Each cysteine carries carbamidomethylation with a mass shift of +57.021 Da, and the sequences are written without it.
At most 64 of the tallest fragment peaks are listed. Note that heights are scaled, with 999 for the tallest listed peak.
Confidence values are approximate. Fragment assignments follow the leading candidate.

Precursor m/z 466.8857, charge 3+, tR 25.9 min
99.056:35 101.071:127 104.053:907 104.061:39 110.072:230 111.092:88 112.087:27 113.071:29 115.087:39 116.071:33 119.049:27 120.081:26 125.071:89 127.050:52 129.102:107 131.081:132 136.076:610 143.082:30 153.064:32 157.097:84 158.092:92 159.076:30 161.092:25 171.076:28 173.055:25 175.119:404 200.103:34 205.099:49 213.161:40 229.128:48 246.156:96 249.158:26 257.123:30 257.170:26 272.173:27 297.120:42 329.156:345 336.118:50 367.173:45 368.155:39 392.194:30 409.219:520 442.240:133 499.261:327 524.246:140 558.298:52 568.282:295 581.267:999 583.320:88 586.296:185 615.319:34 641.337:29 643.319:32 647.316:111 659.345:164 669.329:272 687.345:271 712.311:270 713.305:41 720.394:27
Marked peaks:
- 581.27: y5
- 104.05: Imm-M
- 136.08: Imm-Y
- 409.22: y3
- 175.12: y1
- 329.16: b3
- 499.26: b5
- 568.28: b6-H2O
- 669.33: b7-H2O
- 687.35: b7
- 712.31: y6
- 586.30: b6
- 659.35: a7
- 524.25: y4
- 442.24: b4
- 246.16: y2
- 158.09: y1-NH3
- 558.30: a6
- 336.12: internal GDY
- 229.13: y2-NH3
- 99.06: b2-NH3++
- 392.19: y3-NH3
- 112.09: Imm-R-NH3
- 173.06: internal GD
Candidate: RGDIGSTMGDYAR 99%
Share of listed intensity explained: 76%
Bonds covered: 10 of 12
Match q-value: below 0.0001
Neutral mass: 1397.635 Da
Order not fixed by the main ion series: R1-D3

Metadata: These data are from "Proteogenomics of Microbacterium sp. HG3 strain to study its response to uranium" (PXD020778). Sample species: Microbacterium sp. Conditions of this sample: strain: HG3. The proteins underwent trypsin digestion. Instrument = Q Exactive HF.